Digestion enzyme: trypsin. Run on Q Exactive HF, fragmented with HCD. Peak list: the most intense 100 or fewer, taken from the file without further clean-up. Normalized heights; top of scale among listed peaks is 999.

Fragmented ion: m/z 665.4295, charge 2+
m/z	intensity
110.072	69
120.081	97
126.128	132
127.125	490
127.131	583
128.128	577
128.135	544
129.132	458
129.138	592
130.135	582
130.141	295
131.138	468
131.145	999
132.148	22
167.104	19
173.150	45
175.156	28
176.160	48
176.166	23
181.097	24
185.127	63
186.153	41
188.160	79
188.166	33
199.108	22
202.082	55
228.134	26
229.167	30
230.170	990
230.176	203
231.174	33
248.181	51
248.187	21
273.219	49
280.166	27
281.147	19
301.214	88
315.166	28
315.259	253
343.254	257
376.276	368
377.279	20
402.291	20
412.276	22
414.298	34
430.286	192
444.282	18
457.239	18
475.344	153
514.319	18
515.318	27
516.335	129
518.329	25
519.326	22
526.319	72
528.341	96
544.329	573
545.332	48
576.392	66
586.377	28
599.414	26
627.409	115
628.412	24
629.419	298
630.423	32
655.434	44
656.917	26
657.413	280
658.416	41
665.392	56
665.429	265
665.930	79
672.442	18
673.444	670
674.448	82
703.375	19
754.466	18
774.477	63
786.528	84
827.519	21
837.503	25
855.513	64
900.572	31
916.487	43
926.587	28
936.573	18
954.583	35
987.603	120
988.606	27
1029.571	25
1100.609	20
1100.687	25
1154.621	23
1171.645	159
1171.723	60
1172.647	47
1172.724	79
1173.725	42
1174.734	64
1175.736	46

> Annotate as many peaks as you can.
126.128  reporter
127.125  reporter
127.131  reporter
128.128  reporter
128.135  reporter
129.132  reporter
129.138  reporter
130.135  reporter
130.141  reporter
131.138  reporter
131.145  reporter
132.148  reporter M+1
181.097  internal PT-H2O
199.108  internal PT
202.082  internal SN
228.134  internal NL
230.170  intact tag
231.174  intact tag M+1
315.166  internal SNL
315.259  a1
343.254  b1
376.276  y1
377.279  y1 M+1
402.291  a2
412.276  b2-H2O
430.286  b2
475.344  y2
516.335  a3
526.319  b3-H2O
544.329  b3
545.332  b3 M+1
576.392  y3
629.419  a4
630.423  a4 M+1
655.434  y4-H2O
656.917  p-NH3²⁺
657.413  b4
658.416  b4 M+1
665.429  p²⁺
665.930  p²⁺ M+1
673.444  y4
674.448  y4 M+1
754.466  b5
786.528  y5
827.519  a6
837.503  b6-H2O
855.513  b6
900.572  y6
926.587  a7
936.573  b7-H2O
954.583  b7
987.603  y7
988.606  y7 M+1

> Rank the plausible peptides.
[TMT6plex]-ISNLPTVK[TMT6plex]
Match probability: 99%

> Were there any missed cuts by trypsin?
No site was missed.

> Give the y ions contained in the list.
y1, y2, y3, y4, y5, y6 and y7.

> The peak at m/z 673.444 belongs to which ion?
The ion y4 accounts for m/z 673.444: the last 4 residues (PTVK), charge 1+.

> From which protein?
Glutathione S-transferase A1 (GSTA1, P08263), residues 188 to 195 (shared; other genes: 3).